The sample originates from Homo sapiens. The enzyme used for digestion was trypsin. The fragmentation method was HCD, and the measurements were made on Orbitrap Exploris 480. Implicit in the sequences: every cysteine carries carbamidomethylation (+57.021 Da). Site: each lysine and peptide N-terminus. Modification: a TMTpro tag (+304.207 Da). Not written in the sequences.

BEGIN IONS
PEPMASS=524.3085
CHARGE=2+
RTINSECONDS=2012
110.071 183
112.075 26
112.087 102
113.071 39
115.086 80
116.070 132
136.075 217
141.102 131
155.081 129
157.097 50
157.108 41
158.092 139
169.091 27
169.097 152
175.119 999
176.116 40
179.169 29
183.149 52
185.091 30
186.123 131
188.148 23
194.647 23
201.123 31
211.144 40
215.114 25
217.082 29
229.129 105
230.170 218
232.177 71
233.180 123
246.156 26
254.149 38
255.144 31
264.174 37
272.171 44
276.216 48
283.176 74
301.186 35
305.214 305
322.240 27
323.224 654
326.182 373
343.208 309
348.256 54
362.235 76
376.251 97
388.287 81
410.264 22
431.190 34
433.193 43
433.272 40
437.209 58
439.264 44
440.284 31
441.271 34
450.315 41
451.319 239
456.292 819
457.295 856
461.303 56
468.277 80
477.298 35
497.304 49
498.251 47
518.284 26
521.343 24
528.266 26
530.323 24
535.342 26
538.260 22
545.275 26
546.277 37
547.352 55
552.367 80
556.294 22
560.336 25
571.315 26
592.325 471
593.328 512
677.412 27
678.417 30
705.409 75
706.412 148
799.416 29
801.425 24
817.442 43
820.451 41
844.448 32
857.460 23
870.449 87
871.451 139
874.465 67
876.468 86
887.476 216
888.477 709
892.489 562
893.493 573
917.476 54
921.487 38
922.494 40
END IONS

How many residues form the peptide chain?
Number of residues: 7.

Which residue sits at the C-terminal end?
R, arginine.

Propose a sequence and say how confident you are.
ATDLPAR
Confidence in the match: 99%
Other possibilities: -

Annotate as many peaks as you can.
175.119 = y1 | 456.292 = y4 | 592.325 = b3 | 326.182 = y3-NH3 | 343.208 = y3 | 305.214 = cleaved tag | 158.092 = y1-NH3 | 229.129 = y2-NH3 | 112.087 = immonium R-NH3 | 376.251 = b1 | 705.409 = b4 | 348.256 = a1 | 439.264 = y4-NH3 | 157.108 = y1-H2O | 477.298 = b2 | 677.412 = a4 | 246.156 = y2 | 571.315 = y5

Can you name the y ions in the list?
y1, y2, y3, y4 and y5.

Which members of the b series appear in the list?
b1, b2, b3 and b4.